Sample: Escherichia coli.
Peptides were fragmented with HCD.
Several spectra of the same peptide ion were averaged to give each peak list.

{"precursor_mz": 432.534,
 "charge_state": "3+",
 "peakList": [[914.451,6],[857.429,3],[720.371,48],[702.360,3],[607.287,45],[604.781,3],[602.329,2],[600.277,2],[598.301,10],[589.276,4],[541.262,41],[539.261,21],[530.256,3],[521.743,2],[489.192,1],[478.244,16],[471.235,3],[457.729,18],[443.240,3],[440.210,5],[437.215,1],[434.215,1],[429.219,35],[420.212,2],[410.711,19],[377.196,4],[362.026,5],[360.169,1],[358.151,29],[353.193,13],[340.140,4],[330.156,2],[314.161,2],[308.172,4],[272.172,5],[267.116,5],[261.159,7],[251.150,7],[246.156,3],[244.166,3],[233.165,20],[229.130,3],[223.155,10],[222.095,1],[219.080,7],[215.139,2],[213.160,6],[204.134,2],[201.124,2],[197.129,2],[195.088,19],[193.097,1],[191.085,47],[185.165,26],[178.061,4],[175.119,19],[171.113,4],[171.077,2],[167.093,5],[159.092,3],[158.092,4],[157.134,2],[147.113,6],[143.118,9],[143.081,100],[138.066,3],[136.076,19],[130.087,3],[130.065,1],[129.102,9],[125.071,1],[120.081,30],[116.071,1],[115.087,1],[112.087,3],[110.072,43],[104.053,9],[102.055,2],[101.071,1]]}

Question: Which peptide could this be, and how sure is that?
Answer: SMYGHIETMAR
Conf.: confident

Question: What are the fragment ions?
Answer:
m/z 102.055: E immonium
m/z 104.053: M immonium
m/z 110.072: H immonium
m/z 112.087: R-NH3 immonium
m/z 136.076: Y immonium
m/z 158.092: y1-NH3
m/z 167.093: GH-CO internal
m/z 175.119: y1
m/z 191.085: a2
m/z 195.088: GH internal
m/z 219.080: b2
m/z 223.155: HI-CO internal
m/z 229.130: y2-NH3
m/z 246.156: y2
m/z 251.150: HI internal
m/z 308.172: GHI internal
m/z 358.151: YGH internal
m/z 360.169: y3-NH3
m/z 377.196: y3
m/z 420.212: y7-H2O(2+)
m/z 429.219: y7(2+)
m/z 437.215: GHIE internal
m/z 457.729: y8(2+)
m/z 471.235: YGHI internal
m/z 478.244: y4
m/z 489.192: MYGH internal
m/z 530.256: y9-H2O(2+)
m/z 539.261: y9(2+)
m/z 589.276: y5-H2O
m/z 604.781: y10(2+)
m/z 607.287: y5
m/z 702.360: y6-H2O
m/z 720.371: y6
m/z 857.429: y7
m/z 914.451: y8